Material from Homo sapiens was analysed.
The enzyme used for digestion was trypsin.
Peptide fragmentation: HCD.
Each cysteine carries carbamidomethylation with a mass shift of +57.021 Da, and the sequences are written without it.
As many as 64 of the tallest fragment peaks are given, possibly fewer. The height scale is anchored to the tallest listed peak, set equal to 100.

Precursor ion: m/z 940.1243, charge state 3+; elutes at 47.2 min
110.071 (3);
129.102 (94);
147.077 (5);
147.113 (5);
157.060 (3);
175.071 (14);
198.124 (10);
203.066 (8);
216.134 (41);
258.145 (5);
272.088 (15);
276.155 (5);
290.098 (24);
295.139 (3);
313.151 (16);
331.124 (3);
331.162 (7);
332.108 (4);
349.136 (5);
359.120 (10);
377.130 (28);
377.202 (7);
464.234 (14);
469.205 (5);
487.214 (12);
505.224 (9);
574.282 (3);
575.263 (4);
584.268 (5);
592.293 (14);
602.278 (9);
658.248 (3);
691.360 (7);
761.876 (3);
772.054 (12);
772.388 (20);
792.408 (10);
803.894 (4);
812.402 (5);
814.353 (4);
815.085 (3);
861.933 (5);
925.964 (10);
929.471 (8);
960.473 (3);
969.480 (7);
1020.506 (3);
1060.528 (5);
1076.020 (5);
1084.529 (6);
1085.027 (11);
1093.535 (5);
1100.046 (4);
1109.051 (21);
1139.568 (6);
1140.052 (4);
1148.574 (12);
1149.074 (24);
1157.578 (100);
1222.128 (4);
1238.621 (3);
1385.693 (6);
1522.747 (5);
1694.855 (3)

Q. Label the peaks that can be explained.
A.
m/z 147.113: y1
m/z 276.155: y2
m/z 377.202: y3
m/z 464.234: y4
m/z 592.293: y5
m/z 691.360: y6
m/z 792.408: y7
m/z 929.471: y8
m/z 1060.528: y18^2
m/z 1109.051: y19^2
m/z 1157.578: y20^2
m/z 175.071: b2
m/z 290.098: b3
m/z 377.130: b4
m/z 505.224: b5
m/z 602.278: b6
m/z 129.102: y1-18
m/z 258.145: y2-18
m/z 574.282: y5-18
m/z 575.263: y5-17
m/z 1100.046: y19-18^2
m/z 1148.574: y20-18^2
m/z 1149.074: y20-17^2
m/z 157.060: b2-18
m/z 272.088: b3-18
m/z 359.120: b4-18
m/z 487.214: b5-18
m/z 584.268: b6-18
m/z 147.077: a2
m/z 349.136: a4
m/z 198.124: SK-18 internal
m/z 203.066: SD internal
m/z 216.134: SK internal
m/z 313.151: DSK-18 internal
m/z 331.162: DSK internal
m/z 658.248: PPSCSE internal
m/z 110.071: Imm-H

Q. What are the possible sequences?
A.
- SSDSKPPSCSERPLTLFHTVQSTEK [0.99]